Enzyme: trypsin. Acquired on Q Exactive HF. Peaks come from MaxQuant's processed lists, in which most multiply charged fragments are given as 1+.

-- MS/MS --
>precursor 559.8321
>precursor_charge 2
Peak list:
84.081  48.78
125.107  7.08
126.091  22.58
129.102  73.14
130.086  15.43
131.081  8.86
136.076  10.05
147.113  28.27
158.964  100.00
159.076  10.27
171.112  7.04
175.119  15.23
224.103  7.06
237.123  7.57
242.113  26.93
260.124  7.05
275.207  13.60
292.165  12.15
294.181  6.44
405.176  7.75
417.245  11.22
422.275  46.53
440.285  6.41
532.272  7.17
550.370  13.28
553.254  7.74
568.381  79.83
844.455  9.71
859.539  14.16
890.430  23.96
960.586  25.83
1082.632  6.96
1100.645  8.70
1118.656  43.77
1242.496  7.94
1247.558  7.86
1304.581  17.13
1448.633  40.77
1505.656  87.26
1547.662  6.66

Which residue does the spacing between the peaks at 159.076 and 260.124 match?
A gap of 101.048 fits threonine (T), residue mass 101.048.

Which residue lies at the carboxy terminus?
Lysine, symbol K.

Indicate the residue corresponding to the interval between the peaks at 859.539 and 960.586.
It works out to 101.047, which fits threonine (T) (residue mass 101.048).

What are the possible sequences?
GTTYKPPVKK
P(correct): 0.99

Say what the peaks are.
568.381 y5 | 129.102 y1-H2O | 84.081 immonium K-NH3 | 422.275 internal-KPPV | 1118.656 p | 147.113 y1 | 242.113 b3-H2O | 960.586 y8 | 130.086 y1-NH3 | 859.539 y7 | 275.207 y2 | 159.076 b2 | 136.076 immonium Y | 844.455 b8 | 131.081 a2 | 405.176 b4-H2O | 260.124 b3 | 294.181 internal-PPV

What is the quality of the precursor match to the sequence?
The m/z calculates to 559.8320, so the error is +0.1 ppm.